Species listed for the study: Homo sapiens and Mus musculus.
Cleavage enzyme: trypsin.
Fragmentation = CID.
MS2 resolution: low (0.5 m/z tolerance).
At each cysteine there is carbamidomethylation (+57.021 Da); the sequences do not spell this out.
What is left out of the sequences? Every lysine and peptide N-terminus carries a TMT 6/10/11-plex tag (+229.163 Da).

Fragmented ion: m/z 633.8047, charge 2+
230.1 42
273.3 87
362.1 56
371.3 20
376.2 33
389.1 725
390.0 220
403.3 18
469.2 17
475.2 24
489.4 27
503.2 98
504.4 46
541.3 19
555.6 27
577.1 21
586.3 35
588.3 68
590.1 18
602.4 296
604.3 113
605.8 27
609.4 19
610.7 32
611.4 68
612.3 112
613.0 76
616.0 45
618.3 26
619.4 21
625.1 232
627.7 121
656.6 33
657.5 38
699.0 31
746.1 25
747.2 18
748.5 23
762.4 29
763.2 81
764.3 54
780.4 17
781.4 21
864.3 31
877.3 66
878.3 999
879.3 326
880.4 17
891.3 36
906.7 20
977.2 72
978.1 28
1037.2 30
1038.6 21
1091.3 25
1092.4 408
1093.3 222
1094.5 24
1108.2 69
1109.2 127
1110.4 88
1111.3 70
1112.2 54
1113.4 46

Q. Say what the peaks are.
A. {"a1": 362.1, "y3": 389.1, "a2": 475.2, "b2": 503.2, "a3": 604.3, "b4": 763.2, "y7": 877.3, "b5": 878.3, "b5+i": 879.3, "b7": 1092.4, "b7+i": 1093.3}

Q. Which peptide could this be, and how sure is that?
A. CLEMDVDR, high, 99%

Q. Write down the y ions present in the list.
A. y3 and y7.

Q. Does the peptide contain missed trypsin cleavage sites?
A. No missed cleavages.

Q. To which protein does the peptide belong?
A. Serine/threonine-protein kinase PAK 3 (PAK3, O75914, Homo sapiens), residues 514 to 521; it is shared, with other genes numbering 1.